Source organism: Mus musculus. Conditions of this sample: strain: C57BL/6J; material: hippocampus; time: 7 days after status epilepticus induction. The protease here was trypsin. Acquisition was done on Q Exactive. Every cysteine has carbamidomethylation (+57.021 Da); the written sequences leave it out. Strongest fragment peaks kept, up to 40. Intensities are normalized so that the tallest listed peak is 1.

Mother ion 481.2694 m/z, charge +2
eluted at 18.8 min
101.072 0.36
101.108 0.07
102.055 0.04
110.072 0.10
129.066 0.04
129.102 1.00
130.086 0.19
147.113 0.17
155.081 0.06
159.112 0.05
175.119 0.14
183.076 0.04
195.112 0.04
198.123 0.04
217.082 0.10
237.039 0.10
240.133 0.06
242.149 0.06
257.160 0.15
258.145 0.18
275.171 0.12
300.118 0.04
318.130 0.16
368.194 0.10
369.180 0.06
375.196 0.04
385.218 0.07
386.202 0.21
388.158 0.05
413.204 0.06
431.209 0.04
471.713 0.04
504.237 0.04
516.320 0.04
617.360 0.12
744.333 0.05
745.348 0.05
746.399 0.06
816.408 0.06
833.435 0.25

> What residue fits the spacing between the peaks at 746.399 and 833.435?
For a gap of 87.036, the match is serine (S), with residue mass 87.032.

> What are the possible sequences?
KSETLQQK [0.99]

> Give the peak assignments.
y1 at 147.113, y2 at 275.171, y4 at 516.320, y5 at 617.360, y6 at 746.399, y7 at 833.435, y1-H2O at 129.102, y1-NH3 at 130.086, y2-H2O at 257.160, y2-NH3 at 258.145, y3-H2O at 385.218, y3-NH3 at 386.202, y7-NH3 at 816.408, b2-H2O at 198.123, a1 at 101.108, int SET-H2O at 300.118, int SET at 318.130, imm Q at 101.072, imm E at 102.055

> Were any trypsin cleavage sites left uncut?
missed=1; after K1.